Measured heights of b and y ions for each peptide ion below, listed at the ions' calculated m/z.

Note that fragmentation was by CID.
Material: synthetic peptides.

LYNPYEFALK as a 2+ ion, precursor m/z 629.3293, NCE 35
277.155/27 [b_2+] 331.234/2 [y_3+] 391.198/26 [b_3+] 434.234/5 [y_7++] 478.302/5 [y_4+]
491.256/49 [y_8++] 572.787/6 [y_9++] 607.345/4 [y_5+] 770.408/4 [y_6+] 780.356/2 [b_6+]
867.461/100 [y_7+] 981.504/85 [y_8+] 1111.546/2 [b_9+] 1144.567/3 [y_9+]

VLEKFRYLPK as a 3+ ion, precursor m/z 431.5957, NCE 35
147.113/5 [y_1+] 213.160/9 [b_2+] 235.652/3 [b_4++] 244.166/7 [y_2+] 260.660/3 [y_4++]
338.711/1 [y_5++] 342.202/2 [b_3+] 357.250/3 [y_3+] 387.237/4 [b_6++] 412.245/16 [y_6++]
468.769/2 [b_7++] 470.297/2 [b_4+] 476.292/6 [y_7++] 520.313/2 [y_4+] 525.311/9 [b_8++]
540.814/100 [y_8++] 573.837/14 [b_9++] 597.356/33 [y_9++] 617.366/1 [b_5+]

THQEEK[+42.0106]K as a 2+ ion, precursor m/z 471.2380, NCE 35
147.113/1 [y_1+] 239.114/85 [b_2+] 248.611/3 [b_4++] 313.132/1 [b_5++] 317.218/48 [y_2+]
367.172/14 [b_3+] 398.185/1 [b_6++] 420.714/68 [y_6++] 446.261/14 [y_3+] 496.215/13 [b_4+]
575.304/26 [y_4+] 625.258/38 [b_5+] 703.362/100 [y_5+] 795.363/16 [b_6+] 840.421/1 [y_6+]

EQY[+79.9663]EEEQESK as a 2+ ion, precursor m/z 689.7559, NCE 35
234.145/26 [y_2+] 258.108/4 [b_2+] 310.648/3 [y_5++] 363.187/68 [y_3+] 375.169/4 [y_6++]
491.246/100 [y_4+] 501.138/7 [b_3+] 561.205/21 [y_8++] 620.289/98 [y_5+] 625.235/30 [y_9++]
630.181/37 [b_4+] 749.331/92 [y_6+] 759.223/6 [b_5+] 878.374/43 [y_7+] 888.266/25 [b_6+]
1121.403/76 [y_8+] 1145.367/13 [b_8+] 1232.399/8 [b_9+]

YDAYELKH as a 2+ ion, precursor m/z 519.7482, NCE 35
156.077/25 [y_1+] 279.098/66 [b_2+] 284.172/7 [y_2+] 345.184/5 [y_5++] 350.135/30 [b_3+]
380.703/100 [y_6++] 397.256/17 [y_3+] 438.217/22 [y_7++] 442.213/2 [b_7++] 513.198/1 [b_4+]
526.298/13 [y_4+] 642.241/9 [b_5+] 689.362/44 [y_5+] 755.325/20 [b_6+] 760.399/81 [y_6+]
875.426/16 [y_7+] 883.420/10 [b_7+]

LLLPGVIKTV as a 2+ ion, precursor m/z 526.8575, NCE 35
219.134/4 [y_2+] 227.175/39 [b_2+] 340.259/28 [b_3+] 347.229/9 [y_3+] 357.231/16 [y_7++]
413.773/37 [y_8++] 460.313/5 [y_4+] 468.318/2 [b_9++] 593.402/5 [b_6+] 616.403/3 [y_6+]
706.486/9 [b_7+] 713.456/100 [y_7+] 826.540/14 [y_8+] 834.581/6 [b_8+] 935.629/1 [b_9+]

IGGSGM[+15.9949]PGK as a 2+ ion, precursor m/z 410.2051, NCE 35
147.113/1 [y_1+] 171.113/29 [b_2+] 204.134/1 [y_2+] 228.134/6 [b_3+] 301.187/30 [y_3+]
315.166/6 [b_4+] 325.152/7 [y_7++] 353.663/4 [y_8++] 372.188/2 [b_5+] 448.222/2 [y_4+]
505.244/23 [y_5+] 519.223/13 [b_6+] 592.276/12 [y_6+] 649.297/90 [y_7+] 673.297/4 [b_8+]
706.319/100 [y_8+]

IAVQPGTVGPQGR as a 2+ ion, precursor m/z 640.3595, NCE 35
185.128/1 [b_2+] 284.197/6 [b_3+] 412.255/17 [b_4+] 434.735/10 [y_9++] 457.252/4 [y_4+]
498.765/9 [y_10++] 509.308/1 [b_5+] 514.273/23 [y_5+] 548.299/9 [y_11++] 583.817/1 [y_12++]
613.342/5 [y_6+] 667.377/2 [b_7+] 714.389/2 [y_7+] 766.446/10 [b_8+] 771.411/3 [y_8+]
823.467/2 [b_9+] 868.464/100 [y_9+] 996.522/6 [y_10+] 1095.591/1 [y_11+]

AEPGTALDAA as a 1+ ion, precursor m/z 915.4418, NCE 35
527.246/3 [b_6+] 640.330/9 [b_7+] 715.362/100 [y_8+] 755.357/9 [b_8+] 826.394/34 [b_9+]

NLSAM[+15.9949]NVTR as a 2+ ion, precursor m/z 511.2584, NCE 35
175.119/3 [y_1+] 228.134/27 [b_2+] 276.167/8 [y_2+] 315.166/5 [b_3+] 375.235/2 [y_3+]
386.203/1 [b_4+] 397.695/5 [y_7++] 454.237/10 [y_8++] 489.278/10 [y_4+] 533.239/2 [b_5+]
636.313/7 [y_5+] 707.350/20 [y_6+] 746.350/5 [b_7+] 794.383/100 [y_7+] 847.398/3 [b_8+]

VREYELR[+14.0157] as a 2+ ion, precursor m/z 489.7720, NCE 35
189.135/12 [y_1+] 256.177/4 [b_2+] 302.219/100 [y_2+] 385.219/3 [b_3+] 431.261/7 [y_3+]
440.238/3 [y_6++] 548.283/5 [b_4+] 594.325/7 [y_4+] 677.325/100 [b_5+] 723.367/18 [y_5+]
790.409/18 [b_6+]

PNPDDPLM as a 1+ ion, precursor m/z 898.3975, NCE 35
360.195/11 [y_3+] 424.183/6 [b_4+] 475.222/6 [y_4+] 539.210/100 [b_5+] 590.249/1 [y_5+]
636.262/2 [b_6+] 687.302/94 [y_6+] 749.346/28 [b_7+] 801.345/4 [y_7+]